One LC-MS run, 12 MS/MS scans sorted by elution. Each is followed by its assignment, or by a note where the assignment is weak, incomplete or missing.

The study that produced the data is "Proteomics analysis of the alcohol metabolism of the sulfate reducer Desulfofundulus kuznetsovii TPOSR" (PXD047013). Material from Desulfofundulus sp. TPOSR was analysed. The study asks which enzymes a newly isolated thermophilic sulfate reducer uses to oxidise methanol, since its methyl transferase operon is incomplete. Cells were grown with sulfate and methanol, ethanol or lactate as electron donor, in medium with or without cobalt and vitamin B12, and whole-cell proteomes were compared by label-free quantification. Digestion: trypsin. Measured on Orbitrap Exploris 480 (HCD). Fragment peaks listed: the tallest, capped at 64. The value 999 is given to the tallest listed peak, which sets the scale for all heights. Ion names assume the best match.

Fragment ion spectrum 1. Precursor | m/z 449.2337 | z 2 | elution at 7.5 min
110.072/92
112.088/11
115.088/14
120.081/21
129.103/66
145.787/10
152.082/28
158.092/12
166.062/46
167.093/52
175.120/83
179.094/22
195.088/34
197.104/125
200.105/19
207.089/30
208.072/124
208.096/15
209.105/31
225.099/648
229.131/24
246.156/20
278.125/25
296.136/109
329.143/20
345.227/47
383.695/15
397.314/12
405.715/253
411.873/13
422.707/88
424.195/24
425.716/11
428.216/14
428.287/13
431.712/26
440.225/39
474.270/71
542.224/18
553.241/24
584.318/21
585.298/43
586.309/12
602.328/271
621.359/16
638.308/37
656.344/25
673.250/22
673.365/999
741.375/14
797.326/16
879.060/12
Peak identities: y1 175.120; y2 246.156; y3 345.227; y4 474.270; y5 602.328; y6 673.365; y7 2+ 405.715; b2 225.099; b3 296.136; b4 424.195; b5 553.241; y1-NH3 158.092; y2-NH3 229.131; y5-H2O 584.318; y5-NH3 585.298; y6-NH3 656.344; b2-H2O 207.089; b3-H2O 278.125; a2 197.104; p-H2O 2+ 440.225; int AQ 200.105; int HA 209.105; int AQEV 428.216; immonium H 110.072; immonium R-NH3 112.088
Peptide call: SHAQEVAR
Match confidence: 0.99
PTMs: none | Precursor mass error: +7.1 ppm | Specificity: one end was not made by the enzyme

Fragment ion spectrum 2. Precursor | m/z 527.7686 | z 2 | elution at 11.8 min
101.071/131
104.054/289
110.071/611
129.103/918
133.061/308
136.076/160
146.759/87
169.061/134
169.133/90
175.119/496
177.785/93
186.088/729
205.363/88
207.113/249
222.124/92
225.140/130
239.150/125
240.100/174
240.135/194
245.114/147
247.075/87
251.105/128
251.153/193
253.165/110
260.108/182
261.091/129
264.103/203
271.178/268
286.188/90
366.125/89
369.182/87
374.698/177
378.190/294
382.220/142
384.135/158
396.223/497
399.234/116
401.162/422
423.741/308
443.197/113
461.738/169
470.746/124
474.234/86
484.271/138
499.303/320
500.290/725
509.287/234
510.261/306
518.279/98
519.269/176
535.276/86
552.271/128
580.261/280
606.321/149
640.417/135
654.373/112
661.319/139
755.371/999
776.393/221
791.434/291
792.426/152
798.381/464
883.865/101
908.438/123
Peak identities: y1 133.061; y2 264.103; y3 401.162; y5 661.319; y6 798.381; b5 654.373; b6 791.434; b6 2+ 396.223; b7 2+ 461.738; y2-NH3 247.075; y3-NH3 384.135; b2-H2O 239.150; b2-NH3 240.135; int HFIH 535.276; immonium Q 101.071; immonium M 104.054; immonium H 110.071
Peptide call: KQHFIHMN
Match confidence: 0.98
PTMs: none | Precursor mass error: +4.6 ppm | Specificity: one end was not made by the enzyme

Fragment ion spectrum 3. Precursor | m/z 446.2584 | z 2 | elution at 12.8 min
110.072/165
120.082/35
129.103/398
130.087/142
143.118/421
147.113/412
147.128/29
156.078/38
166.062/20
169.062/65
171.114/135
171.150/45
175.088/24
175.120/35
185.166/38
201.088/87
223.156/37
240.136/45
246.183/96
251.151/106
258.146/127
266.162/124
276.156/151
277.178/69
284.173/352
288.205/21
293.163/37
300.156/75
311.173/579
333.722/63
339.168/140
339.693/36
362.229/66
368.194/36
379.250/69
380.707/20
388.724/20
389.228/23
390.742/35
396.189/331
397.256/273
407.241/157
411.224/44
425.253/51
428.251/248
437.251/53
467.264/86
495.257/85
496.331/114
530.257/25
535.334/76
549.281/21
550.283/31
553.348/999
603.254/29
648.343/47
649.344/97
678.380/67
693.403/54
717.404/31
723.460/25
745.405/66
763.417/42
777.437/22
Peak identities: y1 147.113; y2 284.173; y3 397.256; y4 496.331; y5 553.348; y5 2+ 277.178; y6 2+ 333.722; y7 723.460; y7 2+ 362.229; y8 2+ 390.742; b2 169.062; b4 339.168; b5 396.189; b6 495.257; b8 745.405; y1-H2O 129.103; y1-NH3 130.087; y2-H2O 266.162; y3-H2O 379.250; a4 311.173; a5 368.194; a6 467.264; a8 717.404; p-H2O 2+ 437.251; int GI-CO 143.118; int GI 171.114; int IH-CO 223.156; int IH 251.151; int GVIH 407.241; immonium H 110.072
Peptide call: (pyro)-EGGIGVIHK
Match confidence: 0.90
PTMs: cyclisation to pyroglutamate on the N-terminus | Precursor mass error: +5.4 ppm

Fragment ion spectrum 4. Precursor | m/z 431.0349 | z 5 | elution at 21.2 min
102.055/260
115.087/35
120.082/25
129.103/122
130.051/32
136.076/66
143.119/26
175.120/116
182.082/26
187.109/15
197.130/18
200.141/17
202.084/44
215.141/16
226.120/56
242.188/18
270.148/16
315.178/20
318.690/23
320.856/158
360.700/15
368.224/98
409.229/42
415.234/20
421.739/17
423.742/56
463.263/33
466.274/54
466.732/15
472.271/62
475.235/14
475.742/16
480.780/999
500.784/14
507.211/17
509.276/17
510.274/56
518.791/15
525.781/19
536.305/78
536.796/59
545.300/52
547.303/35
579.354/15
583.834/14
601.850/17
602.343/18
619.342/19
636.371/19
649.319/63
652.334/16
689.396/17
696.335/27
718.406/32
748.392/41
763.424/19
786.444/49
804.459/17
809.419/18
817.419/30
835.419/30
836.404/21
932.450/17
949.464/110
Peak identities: y1 175.120; y3 409.229; y5 636.371; y5 2+ 318.690; y6 2+ 368.224; y8 2+ 480.780; y8 3+ 320.856; y9 2+ 545.300; y10 2+ 601.850; y14 2+ 809.419; b2 242.188; b5 649.319; b6 748.392; b7 835.419; b8 949.464; b8 2+ 475.235; y5-NH3 619.342; y6-NH3 718.406; y7-NH3 2+ 423.742; y8-NH3 2+ 472.271; y9-NH3 2+ 536.796; b7-H2O 817.419; b8-NH3 932.450; int VS 187.109; int SN 202.084; int PQ 226.120; int EYDV 507.211; immonium E 102.055; immonium Y 136.076
Peptide call: IKEYDVSNLEPQVARPHR
Match confidence: 0.99
PTMs: none | Precursor mass error: +6.9 ppm | Specificity: one end was not made by the enzyme

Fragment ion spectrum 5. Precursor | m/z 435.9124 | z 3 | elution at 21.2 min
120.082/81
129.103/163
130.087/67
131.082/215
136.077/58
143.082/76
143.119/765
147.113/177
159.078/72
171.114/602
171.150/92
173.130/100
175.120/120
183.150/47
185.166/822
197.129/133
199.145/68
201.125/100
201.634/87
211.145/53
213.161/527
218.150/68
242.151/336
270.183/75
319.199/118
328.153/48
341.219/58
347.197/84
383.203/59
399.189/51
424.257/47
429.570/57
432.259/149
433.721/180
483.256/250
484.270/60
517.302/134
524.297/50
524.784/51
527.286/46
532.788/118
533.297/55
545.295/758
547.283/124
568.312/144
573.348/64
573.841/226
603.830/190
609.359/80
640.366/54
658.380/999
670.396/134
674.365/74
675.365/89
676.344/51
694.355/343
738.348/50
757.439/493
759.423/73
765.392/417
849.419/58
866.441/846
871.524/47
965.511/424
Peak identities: -
Peptide call: not identified

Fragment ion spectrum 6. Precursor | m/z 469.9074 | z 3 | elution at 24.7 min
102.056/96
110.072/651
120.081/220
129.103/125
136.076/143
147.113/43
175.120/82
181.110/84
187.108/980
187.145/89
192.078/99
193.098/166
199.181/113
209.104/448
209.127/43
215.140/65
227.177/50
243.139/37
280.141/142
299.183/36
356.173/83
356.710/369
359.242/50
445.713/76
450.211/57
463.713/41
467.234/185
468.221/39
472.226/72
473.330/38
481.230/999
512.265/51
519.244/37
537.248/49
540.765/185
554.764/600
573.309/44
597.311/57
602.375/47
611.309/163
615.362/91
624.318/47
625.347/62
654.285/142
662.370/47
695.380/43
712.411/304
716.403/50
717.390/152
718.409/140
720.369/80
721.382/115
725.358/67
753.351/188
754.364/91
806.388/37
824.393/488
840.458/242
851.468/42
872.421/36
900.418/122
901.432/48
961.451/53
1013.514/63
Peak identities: y2 187.108; b2 209.104; b3 280.141; b5 468.221; b7 654.285; b8 753.351; b9 824.393; b10 961.451; b10 2+ 481.230; b11 2+ 554.764; b12 2+ 611.309; y10-H2O 2+ 512.265; b5-H2O 450.211; b9-H2O 806.388; b10-H2O 2+ 472.226; a2 181.110; a8 725.358; int AHF 356.173; immonium E 102.056; immonium H 110.072; immonium F 120.081
Peptide call: AHASTEGVAHFLPA
Match confidence: 0.99
PTMs: none | Precursor mass error: +4.3 ppm | Specificity: one end was not made by the enzyme

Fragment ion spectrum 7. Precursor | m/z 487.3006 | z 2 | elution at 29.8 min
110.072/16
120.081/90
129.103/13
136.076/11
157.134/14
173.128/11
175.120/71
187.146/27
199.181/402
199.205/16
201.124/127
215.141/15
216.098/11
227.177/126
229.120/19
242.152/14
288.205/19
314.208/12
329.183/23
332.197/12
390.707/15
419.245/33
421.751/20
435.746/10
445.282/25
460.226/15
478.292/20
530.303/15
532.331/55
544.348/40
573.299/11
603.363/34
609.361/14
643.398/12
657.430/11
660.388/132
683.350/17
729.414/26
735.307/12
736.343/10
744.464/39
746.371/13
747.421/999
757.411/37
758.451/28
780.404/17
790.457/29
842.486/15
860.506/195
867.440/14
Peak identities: y1 175.120; y2 288.205; y3 419.245; y4 532.331; y5 603.363; y6 660.388; y7 747.421; y8 860.506; b2 227.177; b3 314.208; y7-H2O 729.414; y8-H2O 2+ 421.751; a2 199.181; p-H2O 2+ 478.292; int LS-CO 173.128; int LS 201.124; int SGA 216.098; int GAL 242.152; int LSGA 329.183
Peptide call: ILSGALMLR
Match confidence: 0.99
PTMs: none | Precursor mass error: +7.8 ppm | Specificity: one end was not made by the enzyme

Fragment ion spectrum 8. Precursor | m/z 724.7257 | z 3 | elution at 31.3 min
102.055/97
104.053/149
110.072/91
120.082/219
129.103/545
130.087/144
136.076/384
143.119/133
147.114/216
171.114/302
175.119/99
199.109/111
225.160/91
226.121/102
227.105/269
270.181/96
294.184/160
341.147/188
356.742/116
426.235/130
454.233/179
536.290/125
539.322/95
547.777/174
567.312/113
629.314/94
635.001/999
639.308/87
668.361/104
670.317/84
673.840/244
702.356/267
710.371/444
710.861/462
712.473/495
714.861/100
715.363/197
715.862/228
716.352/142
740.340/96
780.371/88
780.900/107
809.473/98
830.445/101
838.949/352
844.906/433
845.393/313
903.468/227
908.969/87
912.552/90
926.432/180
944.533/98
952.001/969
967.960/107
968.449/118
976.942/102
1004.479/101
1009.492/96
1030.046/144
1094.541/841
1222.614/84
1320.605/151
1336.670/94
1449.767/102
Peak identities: y1 147.114; y2 294.184; y5 639.308; y6 740.340; y10 1094.541; y10 2+ 547.777; y11 1222.614; y12 1336.670; y13 1449.767; y15 2+ 838.949; y16 2+ 903.468; y17 2+ 952.001; y17 3+ 635.001; y19 2+ 1030.046; b2 171.114; b3 270.181; y1-H2O 129.103; y1-NH3 130.087; y8-NH3 2+ 454.233; y15-NH3 2+ 830.445; a2 143.119; int PEN 341.147; immonium E 102.055; immonium F 120.082
Peptide call: IGVPENILNKP(ox)GALTTDEFK
Match confidence: 0.70

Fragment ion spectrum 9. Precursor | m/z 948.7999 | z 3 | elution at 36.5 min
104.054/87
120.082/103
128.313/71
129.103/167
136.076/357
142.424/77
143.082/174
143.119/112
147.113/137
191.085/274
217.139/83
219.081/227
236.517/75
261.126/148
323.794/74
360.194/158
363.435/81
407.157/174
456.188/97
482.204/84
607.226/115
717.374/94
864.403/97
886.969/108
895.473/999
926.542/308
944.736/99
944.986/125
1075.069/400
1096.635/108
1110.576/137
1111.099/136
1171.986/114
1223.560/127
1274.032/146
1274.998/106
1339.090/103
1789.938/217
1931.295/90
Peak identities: y1 147.113; y8 926.542; y10 1096.635; y16 1789.938; y16 2+ 895.473; y17 2+ 944.986; y19 2+ 1075.069; y20 2+ 1110.576; b2 219.081; y1-H2O 129.103; y16-NH3 2+ 886.969; b6-H2O 607.226; a2 191.085; int PY 261.126; int PYV 360.194; int AGYD 407.157; int PGWD 456.188; immonium M 104.054; immonium Y 136.076
Peptide call: SMAGYDAPYVPGWDTHGLPIEQQAIK
Match confidence: 0.90
PTMs: none | Precursor mass error: +6.7 ppm | Specificity: one end was not made by the enzyme

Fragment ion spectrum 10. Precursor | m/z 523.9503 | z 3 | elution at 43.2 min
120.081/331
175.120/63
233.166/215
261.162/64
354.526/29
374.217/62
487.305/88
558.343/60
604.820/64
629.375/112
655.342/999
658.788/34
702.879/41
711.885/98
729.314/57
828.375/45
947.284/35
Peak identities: y1 175.120; y3 374.217; y4 487.305; y5 558.343; y6 629.375; y11 2+ 604.820; y12 2+ 655.342; y13 2+ 711.885; b2 261.162; b6 729.314; b7 828.375; y13-H2O 2+ 702.879; a2 233.166; immonium F 120.081
Peptide call: FITSEEVIAALQAR, carrying a sodium ion in place of a proton (+21.982 Da) at an undetermined site
Match confidence: 0.90

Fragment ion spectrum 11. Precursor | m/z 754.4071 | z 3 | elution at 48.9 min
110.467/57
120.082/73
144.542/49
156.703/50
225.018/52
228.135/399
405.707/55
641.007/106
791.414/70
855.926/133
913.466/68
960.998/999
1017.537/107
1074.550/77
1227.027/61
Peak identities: y14 2+ 791.414; y15 2+ 855.926; y17 2+ 960.998; y18 2+ 1017.537; y19 2+ 1074.550; b2 228.135; immonium F 120.082
Peptide call: LNIPIEQFGELALQSTNPVR + a sodium ion in place of a proton (+21.982 Da) (site open)
Match confidence: 0.40

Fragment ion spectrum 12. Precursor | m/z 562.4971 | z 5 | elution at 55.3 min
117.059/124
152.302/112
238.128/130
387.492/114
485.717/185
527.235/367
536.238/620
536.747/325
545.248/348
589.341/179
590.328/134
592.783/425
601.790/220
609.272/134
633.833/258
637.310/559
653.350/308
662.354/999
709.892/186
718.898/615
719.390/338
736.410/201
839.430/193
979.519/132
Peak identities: -
Peptide call: unknown